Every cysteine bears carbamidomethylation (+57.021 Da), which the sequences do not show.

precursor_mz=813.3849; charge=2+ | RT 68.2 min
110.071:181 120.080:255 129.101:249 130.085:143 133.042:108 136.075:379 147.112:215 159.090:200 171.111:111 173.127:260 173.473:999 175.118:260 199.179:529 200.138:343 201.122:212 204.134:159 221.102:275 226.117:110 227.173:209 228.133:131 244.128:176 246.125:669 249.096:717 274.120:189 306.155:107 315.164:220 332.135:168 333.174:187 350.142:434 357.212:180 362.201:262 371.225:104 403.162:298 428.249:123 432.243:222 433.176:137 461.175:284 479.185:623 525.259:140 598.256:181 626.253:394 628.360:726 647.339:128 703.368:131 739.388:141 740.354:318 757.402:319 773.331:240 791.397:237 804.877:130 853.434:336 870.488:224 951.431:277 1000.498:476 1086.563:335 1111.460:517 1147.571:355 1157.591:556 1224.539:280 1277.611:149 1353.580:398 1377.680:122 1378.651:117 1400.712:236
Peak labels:
110.071	immonium H
120.080	immonium F
129.101	y1-H2O
130.085	y1-NH3
136.075	immonium Y
147.112	y1
221.102	a2
249.096	b2
332.135	b3-H2O
350.142	b3
362.201	y3
461.175	b4-H2O
479.185	b4
525.259	y4
598.256	a5
626.253	b5
740.354	y6
853.434	y7
1000.498	y8
1147.571	y9
Call: [-17.0265]-QHTEFFLNTYNTK, almost certain
Mods: cyclisation to pyroglutamate on the N-terminus
Formula: C75H104N18O23
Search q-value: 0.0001
From protein: Collagen alpha-3(VI) chain-like protein (ROHU_018803, A0A498NB91)
Location: 486-498
Species: Labeo rohita
Order not shown by the fragments: Q1-H2, N8-T9, N11-T12

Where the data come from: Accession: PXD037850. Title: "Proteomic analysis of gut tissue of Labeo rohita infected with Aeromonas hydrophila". Sample origin: Labeo rohita. The sample: material: intestine tissue; treatment: vehicle (PBS injection); time: 48 hours post infection. Proteolysis was carried out with trypsin. How were the spectra acquired? On Orbitrap Fusion, using HCD.